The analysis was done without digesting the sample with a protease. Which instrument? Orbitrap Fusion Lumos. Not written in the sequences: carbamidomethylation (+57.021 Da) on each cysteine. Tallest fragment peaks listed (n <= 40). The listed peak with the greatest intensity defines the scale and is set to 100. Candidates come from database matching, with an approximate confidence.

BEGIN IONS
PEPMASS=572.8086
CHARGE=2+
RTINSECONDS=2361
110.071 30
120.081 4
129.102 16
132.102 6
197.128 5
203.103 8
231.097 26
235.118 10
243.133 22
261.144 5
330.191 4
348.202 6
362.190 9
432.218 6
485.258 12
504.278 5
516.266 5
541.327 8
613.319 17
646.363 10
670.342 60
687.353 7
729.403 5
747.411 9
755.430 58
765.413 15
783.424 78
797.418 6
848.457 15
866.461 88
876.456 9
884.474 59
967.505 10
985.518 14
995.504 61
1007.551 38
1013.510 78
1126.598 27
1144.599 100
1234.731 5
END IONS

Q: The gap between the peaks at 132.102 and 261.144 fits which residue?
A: A gap of 129.042 fits glutamate (E), residue mass 129.043.

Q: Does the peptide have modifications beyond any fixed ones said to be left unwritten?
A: No, nothing to report.

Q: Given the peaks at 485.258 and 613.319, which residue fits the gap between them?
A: Between the peaks lies a gap of 128.061, matching glutamine (Q), for which the residue mass is 128.059.

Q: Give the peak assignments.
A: 132.102 y1; 261.144 y2; 362.190 y3; 797.418 y7; 1007.551 y9; 504.278 y9++; 235.118 b2; 348.202 b3; 485.258 b4; 613.319 b5; 670.342 b6; 783.424 b7; 884.474 b8; 1013.510 b9; 243.133 y2-H2O; 330.191 b3-H2O; 765.413 b7-H2O; 866.461 b8-H2O; 995.504 b9-H2O; 755.430 a7; 985.518 a9; 203.103 int TE-CO; 231.097 int TE; 646.363 int PIHQGI; 110.071 immonium H

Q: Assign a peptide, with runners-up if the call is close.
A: HPIHQGITEL, 0.99

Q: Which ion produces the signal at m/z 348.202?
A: That peak, m/z 348.202, is b3: the first 3 residues (HPI), charge 1+.

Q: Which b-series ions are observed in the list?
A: b2, b3, b4, b5, b6, b7, b8 and b9.

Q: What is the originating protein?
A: Kinetochore-associated protein DSN1 homolog (DSN1, Q9H410), residues 111 to 120.